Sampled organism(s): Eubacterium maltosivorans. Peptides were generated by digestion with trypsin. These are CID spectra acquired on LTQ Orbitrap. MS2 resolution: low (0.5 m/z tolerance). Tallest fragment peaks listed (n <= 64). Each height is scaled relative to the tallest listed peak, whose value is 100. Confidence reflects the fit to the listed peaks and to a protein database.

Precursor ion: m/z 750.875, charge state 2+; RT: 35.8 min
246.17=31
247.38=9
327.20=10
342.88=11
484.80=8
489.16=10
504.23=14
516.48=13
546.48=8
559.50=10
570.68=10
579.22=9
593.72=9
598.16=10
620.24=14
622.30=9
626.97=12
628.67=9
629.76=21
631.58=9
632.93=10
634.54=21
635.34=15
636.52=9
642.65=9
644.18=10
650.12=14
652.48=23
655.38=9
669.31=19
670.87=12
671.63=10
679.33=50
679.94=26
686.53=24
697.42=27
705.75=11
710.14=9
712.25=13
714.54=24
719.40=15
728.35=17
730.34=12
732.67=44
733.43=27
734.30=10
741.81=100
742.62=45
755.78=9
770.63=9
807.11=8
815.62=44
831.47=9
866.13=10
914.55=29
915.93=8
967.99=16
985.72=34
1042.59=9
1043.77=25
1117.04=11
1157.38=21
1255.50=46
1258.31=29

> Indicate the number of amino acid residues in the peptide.
A total of 13 residues.

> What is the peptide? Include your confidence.
ELTGDAVYYKDAR
ID confidence: 99%

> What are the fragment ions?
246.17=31 y2
247.38=9 ?
327.20=10 ?
342.88=11 ?
484.80=8 ?
489.16=10 y4
504.23=14 ?
516.48=13 b5
546.48=8 ?
559.50=10 ?
570.68=10 ?
579.22=9 ?
593.72=9 ?
598.16=10 ?
620.24=14 ?
622.30=9 ?
626.97=12 ?
628.67=9 ?
629.76=21 ?
631.58=9 ?
632.93=10 ?
634.54=21 ?
635.34=15 ?
636.52=9 ?
642.65=9 ?
644.18=10 ?
650.12=14 ?
652.48=23 y5
655.38=9 ?
669.31=19 ?
670.87=12 ?
671.63=10 ?
679.33=50 ?
679.94=26 ?
686.53=24 b7 or y12²⁺
697.42=27 ?
705.75=11 ?
710.14=9 ?
712.25=13 ?
714.54=24 ?
719.40=15 ?
728.35=17 ?
730.34=12 ?
732.67=44 ?
733.43=27 ?
734.30=10 ?
741.81=100 parent-H2O²⁺
742.62=45 ?
755.78=9 ?
770.63=9 ?
807.11=8 ?
815.62=44 y6
831.47=9 b8-H2O
866.13=10 ?
914.55=29 y7
915.93=8 ?
967.99=16 ?
985.72=34 y8
1042.59=9 ?
1043.77=25 ?
1117.04=11 ?
1157.38=21 ?
1255.50=46 b11
1258.31=29 ?

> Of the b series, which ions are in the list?
b5 and b11.

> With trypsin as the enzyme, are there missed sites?
Missed after K10; count 1.

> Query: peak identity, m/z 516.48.
Peak m/z 516.48 -> b5: the first 5 residues (ELTGD), charge 1+.

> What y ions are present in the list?
y2, y4, y5, y6, y7 and y8.